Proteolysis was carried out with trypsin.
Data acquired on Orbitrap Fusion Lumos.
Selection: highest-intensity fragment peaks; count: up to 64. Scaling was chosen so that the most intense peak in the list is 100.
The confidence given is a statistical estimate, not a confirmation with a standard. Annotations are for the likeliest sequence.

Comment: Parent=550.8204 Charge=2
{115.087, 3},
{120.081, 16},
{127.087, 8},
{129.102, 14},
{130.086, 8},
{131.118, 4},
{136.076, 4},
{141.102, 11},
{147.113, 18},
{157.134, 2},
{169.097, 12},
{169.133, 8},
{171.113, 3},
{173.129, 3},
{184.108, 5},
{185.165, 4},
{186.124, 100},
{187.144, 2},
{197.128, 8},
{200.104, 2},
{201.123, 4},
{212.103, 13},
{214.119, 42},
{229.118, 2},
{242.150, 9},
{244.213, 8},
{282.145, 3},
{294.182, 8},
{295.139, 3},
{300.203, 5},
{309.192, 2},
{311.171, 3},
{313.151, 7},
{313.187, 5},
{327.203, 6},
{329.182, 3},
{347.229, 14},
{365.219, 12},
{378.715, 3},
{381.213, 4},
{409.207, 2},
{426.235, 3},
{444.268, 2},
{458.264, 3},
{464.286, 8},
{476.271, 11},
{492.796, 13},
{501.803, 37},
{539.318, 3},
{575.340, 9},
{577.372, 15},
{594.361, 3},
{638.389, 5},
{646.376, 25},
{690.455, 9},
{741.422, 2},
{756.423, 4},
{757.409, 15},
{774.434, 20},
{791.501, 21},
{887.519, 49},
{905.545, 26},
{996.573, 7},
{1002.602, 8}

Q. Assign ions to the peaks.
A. 147.113 y1+ +K, 347.229 y3+ +SL, 476.271 y4+ +E, 575.340 y5+ +V, 646.376 y6+ +A, 774.434 y7+ +Q, 887.519 y8+ +L, 444.268 y8++, 214.119 b2+ +NV, 327.203 b3+ +L, 129.102 y1-H2O+, 130.086 y1-NH3+, 458.264 y4-H2O+, 756.423 y7-H2O+, 757.409 y7-NH3+, 378.715 y7-H2O++, 309.192 b3-H2O+, 186.124 a2+, 171.113 internal AV, 173.129 internal SL-CO, 200.104 internal QA, 201.123 internal SL, 229.118 internal VE, 242.150 internal LQ, 313.187 internal LQA

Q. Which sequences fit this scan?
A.
- NVLQAVESLK (high, 99%)

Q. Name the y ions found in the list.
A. y1, y3, y4, y5, y6, y7 and y8.

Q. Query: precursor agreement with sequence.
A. Calculated m/z: 550.8191; error: +2.3 ppm.